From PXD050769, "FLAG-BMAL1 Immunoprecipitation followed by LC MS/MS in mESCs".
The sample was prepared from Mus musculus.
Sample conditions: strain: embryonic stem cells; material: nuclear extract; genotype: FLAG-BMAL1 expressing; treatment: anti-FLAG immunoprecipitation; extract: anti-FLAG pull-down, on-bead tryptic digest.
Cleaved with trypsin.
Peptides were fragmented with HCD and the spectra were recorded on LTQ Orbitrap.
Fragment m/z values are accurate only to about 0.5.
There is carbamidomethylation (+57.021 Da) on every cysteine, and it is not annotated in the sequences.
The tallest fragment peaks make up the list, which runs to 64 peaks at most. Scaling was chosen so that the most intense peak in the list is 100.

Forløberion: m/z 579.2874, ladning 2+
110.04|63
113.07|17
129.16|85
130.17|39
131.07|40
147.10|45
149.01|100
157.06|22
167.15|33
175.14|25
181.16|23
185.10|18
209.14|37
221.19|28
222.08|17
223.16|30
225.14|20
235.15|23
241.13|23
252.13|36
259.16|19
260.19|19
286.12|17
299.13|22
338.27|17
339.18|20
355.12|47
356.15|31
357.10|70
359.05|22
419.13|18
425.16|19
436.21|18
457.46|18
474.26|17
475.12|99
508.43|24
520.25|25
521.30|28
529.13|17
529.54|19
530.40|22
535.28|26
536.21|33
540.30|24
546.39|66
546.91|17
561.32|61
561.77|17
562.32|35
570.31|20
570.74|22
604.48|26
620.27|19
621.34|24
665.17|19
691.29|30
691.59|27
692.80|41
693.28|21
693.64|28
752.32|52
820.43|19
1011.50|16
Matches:
* (pyro)-QPEESESKLK, probability 99%
Mods: cyclisation to pyroglutamate on the N-terminus | Calculated monoisotopic mass: 1156.5612 Da | Cleavages seen: 5 of 9 | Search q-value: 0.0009 | Organism: Mus musculus | Observed mass: 1156.560 Da | Order taken from the database: Q1-P2, E6-L9
Matched peaks:
110.04|63 (none)
113.07|17 (none)
129.16|85 (y1-H2O)
130.17|39 (none)
131.07|40 (none)
147.10|45 (y1)
149.01|100 (none)
157.06|22 (none)
167.15|33 (none)
175.14|25 (none)
181.16|23 (a2)
185.10|18 (none)
209.14|37 (b2)
221.19|28 (none)
222.08|17 (none)
223.16|30 (none)
225.14|20 (none)
235.15|23 (none)
241.13|23 (none)
252.13|36 (none)
259.16|19 (none)
260.19|19 (none)
286.12|17 (none)
299.13|22 (none)
338.27|17 (b3)
339.18|20 (none)
355.12|47 (none)
356.15|31 (none)
357.10|70 (none)
359.05|22 (none)
419.13|18 (none)
425.16|19 (none)
436.21|18 (none)
457.46|18 (none)
474.26|17 (none)
475.12|99 (y4 or y8²⁺)
508.43|24 (none)
520.25|25 (none)
521.30|28 (none)
529.13|17 (none)
529.54|19 (none)
530.40|22 (none)
535.28|26 (none)
536.21|33 (b5-H2O)
540.30|24 (none)
546.39|66 (none)
546.91|17 (none)
561.32|61 (none)
561.77|17 (none)
562.32|35 (none)
570.31|20 (p-H2O²⁺)
570.74|22 (none)
604.48|26 (y5)
620.27|19 (none)
621.34|24 (none)
665.17|19 (b6-H2O)
691.29|30 (y6)
691.59|27 (none)
692.80|41 (none)
693.28|21 (none)
693.64|28 (none)
752.32|52 (b7-H2O)
820.43|19 (y7)
1011.50|16 (b9)